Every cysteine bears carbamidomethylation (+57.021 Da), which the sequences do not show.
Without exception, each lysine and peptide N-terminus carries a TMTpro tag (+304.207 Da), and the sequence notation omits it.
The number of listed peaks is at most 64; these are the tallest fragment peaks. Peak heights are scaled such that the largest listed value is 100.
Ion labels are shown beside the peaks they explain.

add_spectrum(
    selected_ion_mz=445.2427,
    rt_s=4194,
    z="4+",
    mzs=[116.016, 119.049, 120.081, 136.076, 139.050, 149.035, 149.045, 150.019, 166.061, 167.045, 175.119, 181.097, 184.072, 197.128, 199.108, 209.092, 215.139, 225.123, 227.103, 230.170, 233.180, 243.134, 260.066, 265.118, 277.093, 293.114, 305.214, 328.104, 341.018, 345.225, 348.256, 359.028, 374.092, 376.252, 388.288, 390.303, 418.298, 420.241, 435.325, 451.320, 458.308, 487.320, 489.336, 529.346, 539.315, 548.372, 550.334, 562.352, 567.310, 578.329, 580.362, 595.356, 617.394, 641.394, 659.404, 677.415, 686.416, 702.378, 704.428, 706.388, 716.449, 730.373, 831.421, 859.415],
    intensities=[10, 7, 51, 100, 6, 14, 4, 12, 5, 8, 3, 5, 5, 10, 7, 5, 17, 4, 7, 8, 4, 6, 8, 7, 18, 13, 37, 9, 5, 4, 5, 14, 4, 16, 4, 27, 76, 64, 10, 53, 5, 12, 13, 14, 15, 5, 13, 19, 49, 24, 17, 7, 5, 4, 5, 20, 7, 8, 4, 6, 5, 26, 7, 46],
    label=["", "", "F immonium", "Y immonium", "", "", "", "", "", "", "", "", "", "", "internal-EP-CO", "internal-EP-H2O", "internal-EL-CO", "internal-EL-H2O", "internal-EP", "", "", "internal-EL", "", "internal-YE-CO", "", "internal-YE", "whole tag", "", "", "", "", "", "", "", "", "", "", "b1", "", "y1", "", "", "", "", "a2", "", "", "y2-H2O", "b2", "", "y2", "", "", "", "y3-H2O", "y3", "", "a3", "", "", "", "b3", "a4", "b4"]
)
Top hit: DFYELEPEK [0.99]
Calculated monoisotopic mass: 1776.9431 Da
Precursor error: -0.8 ppm
Cleavages seen: 7 of 8
Protein's organism: Rattus norvegicus
Stretches of unproven order: L5-E6

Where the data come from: The sample analysed here came from Rattus norvegicus. The sample: material: hippocampus; time: young adult (8 weeks old at start); tmt mix: ethanol gavage and water gavage rats; fraction: 16. The proteins had been digested by trypsin. Note that the instrument was Q Exactive HF.